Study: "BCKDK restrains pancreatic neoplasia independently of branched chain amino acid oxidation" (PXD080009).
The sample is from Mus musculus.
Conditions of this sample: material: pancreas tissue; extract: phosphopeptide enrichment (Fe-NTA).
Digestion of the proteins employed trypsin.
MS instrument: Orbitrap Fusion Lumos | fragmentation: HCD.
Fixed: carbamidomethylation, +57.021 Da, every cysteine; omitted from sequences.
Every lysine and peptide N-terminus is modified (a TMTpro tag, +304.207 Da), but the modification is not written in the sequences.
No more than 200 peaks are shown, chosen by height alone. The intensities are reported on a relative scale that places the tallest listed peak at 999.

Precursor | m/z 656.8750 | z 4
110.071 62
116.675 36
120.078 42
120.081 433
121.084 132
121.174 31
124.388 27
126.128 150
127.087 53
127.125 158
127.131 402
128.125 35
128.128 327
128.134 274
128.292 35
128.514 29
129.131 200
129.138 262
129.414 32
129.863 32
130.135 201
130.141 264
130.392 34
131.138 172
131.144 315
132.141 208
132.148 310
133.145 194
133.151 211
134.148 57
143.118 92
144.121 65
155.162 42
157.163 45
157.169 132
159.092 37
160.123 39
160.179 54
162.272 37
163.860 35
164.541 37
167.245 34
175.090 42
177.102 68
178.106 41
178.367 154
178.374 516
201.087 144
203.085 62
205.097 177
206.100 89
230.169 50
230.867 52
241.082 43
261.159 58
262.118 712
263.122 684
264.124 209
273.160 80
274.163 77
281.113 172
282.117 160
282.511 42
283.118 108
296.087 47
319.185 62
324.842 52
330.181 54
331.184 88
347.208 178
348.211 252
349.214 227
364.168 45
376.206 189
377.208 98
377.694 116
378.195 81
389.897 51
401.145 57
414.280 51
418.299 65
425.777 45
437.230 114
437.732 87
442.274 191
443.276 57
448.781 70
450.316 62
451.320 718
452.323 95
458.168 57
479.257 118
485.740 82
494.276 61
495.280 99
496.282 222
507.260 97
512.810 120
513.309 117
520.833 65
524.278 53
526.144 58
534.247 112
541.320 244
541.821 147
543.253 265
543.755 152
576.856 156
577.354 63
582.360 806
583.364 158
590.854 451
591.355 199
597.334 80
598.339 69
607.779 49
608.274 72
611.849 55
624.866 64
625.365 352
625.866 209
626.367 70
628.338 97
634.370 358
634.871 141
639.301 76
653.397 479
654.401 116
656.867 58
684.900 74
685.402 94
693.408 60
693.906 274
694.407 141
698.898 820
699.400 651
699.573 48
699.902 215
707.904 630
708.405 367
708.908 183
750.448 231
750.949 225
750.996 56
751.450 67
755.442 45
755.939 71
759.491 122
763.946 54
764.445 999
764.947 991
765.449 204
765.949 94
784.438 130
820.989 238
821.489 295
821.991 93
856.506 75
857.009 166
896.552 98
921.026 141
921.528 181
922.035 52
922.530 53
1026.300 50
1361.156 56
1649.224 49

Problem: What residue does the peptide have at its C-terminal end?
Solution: Lysine, symbol K.

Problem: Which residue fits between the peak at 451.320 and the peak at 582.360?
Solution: Gap: 131.040 | Match: methionine (M) | Residue mass: 131.040

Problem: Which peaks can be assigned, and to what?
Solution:
m/z 451.320: y_1
m/z 582.360: y_2
m/z 653.397: y_3
m/z 784.438: y_4
m/z 524.278: y_16^4
m/z 418.299: b_1
m/z 759.491: b_4
m/z 896.552: b_5
m/z 448.781: b_5^2
m/z 512.810: b_6^2
m/z 541.320: b_7^2
m/z 590.854: b_8^2
m/z 634.370: b_9^2
m/z 707.904: b_10^2
m/z 764.445: b_11^2
m/z 820.989: b_12^2
m/z 856.506: b_13^2
m/z 921.026: b_14^2
m/z 597.334: y_8-NH3^2
m/z 625.365: b_9-H2O^2
m/z 698.898: b_10-H2O^2
m/z 755.442: b_11-H2O^2
m/z 755.939: b_11-NH3^2
m/z 175.090: int(MA-CO)
m/z 201.087: int(AE)
m/z 203.085: int(MA)
m/z 261.159: int(FL)
m/z 110.071: H immonium
m/z 120.081: F immonium
m/z 126.128: reporter
m/z 127.125: reporter
m/z 127.131: reporter
m/z 128.125: reporter
m/z 128.128: reporter
m/z 128.134: reporter
m/z 129.131: reporter
m/z 129.138: reporter
m/z 130.135: reporter
m/z 130.141: reporter
m/z 131.138: reporter
m/z 131.144: reporter
m/z 132.141: reporter
m/z 132.148: reporter
m/z 133.145: reporter
m/z 133.151: reporter
m/z 134.148: reporter
m/z 452.323: y_1 13C
m/z 513.309: b_6^2 13C
m/z 541.821: b_7^2 13C
m/z 583.364: y_2 13C
m/z 591.355: b_8^2 13C
m/z 625.866: b_9-H2O^2 13C
m/z 626.367: b_9-H2O^2 13C2
m/z 634.871: b_9^2 13C
m/z 654.401: y_3 13C
m/z 699.400: b_10-H2O^2 13C
m/z 699.902: b_10-H2O^2 13C2
m/z 708.405: b_10^2 13C
m/z 708.908: b_10^2 13C2
m/z 764.947: b_11^2 13C
m/z 765.449: b_11^2 13C2
m/z 765.949: b_11^2 13C3
m/z 821.489: b_12^2 13C
m/z 821.991: b_12^2 13C2
m/z 921.528: b_14^2 13C
m/z 922.035: b_14^2 13C2
m/z 922.530: b_14^2 13C3

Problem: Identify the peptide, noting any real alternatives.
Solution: LLVEHQGVSFLLAEMAMK
Estimated confidence: confident